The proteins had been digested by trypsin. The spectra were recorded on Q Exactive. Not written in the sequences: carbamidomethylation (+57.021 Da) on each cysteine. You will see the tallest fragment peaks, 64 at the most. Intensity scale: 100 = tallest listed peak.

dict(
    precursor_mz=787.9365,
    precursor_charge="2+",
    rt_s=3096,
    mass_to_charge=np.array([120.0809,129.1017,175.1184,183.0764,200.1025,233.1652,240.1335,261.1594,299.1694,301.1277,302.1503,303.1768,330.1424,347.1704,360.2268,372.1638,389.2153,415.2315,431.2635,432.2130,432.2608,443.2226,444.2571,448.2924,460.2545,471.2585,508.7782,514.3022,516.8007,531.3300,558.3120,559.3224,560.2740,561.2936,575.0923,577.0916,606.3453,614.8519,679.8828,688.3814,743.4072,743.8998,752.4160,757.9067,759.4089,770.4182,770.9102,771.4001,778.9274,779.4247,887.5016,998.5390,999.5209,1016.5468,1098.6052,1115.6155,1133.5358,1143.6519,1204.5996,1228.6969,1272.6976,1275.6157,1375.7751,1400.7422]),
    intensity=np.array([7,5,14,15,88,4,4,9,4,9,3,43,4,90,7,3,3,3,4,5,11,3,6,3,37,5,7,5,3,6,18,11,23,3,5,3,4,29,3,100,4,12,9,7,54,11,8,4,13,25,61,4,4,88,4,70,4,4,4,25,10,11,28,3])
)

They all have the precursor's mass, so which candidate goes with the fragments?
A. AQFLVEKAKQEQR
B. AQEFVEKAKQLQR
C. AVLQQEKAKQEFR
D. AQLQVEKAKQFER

The answer is A, AQFLVEKAKQEQR. Matched fragment ions of the b and y series: 20 for A, 8 for B, 3 for C and 6 for D.

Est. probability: 99%
Assignments: 120.0809 -> F immonium; 175.1184 -> y1; 183.0764 -> b2-NH3; 200.1025 -> b2; 233.1652 -> internal FL-CO; 261.1594 -> internal FL; 303.1768 -> y2; 330.1424 -> b3-NH3; 347.1704 -> b3; 360.2268 -> internal FLV; 389.2153 -> internal QFL; 432.2608 -> a4; 460.2545 -> b4; 508.7782 -> y8 2+; 531.3300 -> a5; 558.3120 -> y9 2+; 559.3224 -> b5; 560.2740 -> y4; 606.3453 -> y10-NH3 2+; 614.8519 -> y10 2+; 743.4072 -> y12-H2O 2+; 743.8998 -> y12-NH3 2+; 752.4160 -> y12 2+; 759.4089 -> y6; 778.9274 -> parent-H2O 2+; 779.4247 -> parent-NH3 2+; 887.5016 -> b8; 998.5390 -> y8-H2O; 999.5209 -> y8-NH3; 1016.5468 -> y8; 1115.6155 -> y9; 1143.6519 -> b10; 1228.6969 -> y10; 1272.6976 -> b11; 1375.7751 -> y11; 1400.7422 -> b12